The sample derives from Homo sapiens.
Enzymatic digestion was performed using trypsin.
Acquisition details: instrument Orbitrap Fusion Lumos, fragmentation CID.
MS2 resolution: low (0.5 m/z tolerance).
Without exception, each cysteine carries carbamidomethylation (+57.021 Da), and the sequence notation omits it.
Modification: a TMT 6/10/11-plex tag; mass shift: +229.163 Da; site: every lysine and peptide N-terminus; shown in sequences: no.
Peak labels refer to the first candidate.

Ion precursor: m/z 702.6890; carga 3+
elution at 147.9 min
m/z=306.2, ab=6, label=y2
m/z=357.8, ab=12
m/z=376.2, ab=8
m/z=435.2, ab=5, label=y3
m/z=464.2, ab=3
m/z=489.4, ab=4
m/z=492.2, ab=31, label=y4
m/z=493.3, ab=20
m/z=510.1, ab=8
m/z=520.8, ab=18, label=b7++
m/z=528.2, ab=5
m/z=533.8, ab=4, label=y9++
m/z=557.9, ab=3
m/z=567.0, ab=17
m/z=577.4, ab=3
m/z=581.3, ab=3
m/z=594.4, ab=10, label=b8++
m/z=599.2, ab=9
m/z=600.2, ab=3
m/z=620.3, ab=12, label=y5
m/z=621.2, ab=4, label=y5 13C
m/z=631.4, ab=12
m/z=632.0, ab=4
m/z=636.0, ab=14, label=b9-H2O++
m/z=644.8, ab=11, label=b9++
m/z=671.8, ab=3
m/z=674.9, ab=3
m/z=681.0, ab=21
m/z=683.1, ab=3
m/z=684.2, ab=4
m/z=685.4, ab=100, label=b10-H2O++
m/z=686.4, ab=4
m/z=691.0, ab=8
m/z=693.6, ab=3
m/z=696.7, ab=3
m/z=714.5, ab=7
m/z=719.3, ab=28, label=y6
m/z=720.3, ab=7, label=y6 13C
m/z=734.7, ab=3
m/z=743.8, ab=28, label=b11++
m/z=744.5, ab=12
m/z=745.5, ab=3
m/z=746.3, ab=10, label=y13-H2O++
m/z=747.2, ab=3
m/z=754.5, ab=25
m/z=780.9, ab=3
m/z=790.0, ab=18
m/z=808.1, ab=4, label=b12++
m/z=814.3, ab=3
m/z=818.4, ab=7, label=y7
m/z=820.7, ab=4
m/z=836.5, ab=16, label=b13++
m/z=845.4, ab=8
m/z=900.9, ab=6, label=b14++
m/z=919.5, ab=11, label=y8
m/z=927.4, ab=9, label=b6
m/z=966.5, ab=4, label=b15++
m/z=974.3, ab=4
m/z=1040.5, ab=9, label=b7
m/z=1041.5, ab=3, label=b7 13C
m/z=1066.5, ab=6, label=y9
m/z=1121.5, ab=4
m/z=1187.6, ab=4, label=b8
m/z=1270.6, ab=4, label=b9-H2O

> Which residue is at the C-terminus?
Arginine [R].

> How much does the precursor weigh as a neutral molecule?
The expression (m/z − 1.00728) × 3 evaluates to 2105.045 Da.

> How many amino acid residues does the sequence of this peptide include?
It has 16 residues.

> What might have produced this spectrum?
FGYDTNLFTVVQGEMR
Probability: 0.99

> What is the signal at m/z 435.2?
Peak m/z 435.2 -> y3: the last 3 residues (EMR), charge 1+.

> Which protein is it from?
Centrosomal protein of 170 kDa (CEP170, Q5SW79), residues 89 to 104.

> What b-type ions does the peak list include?
b6, b7, b8, b9, b11, b12, b13, b14 and b15.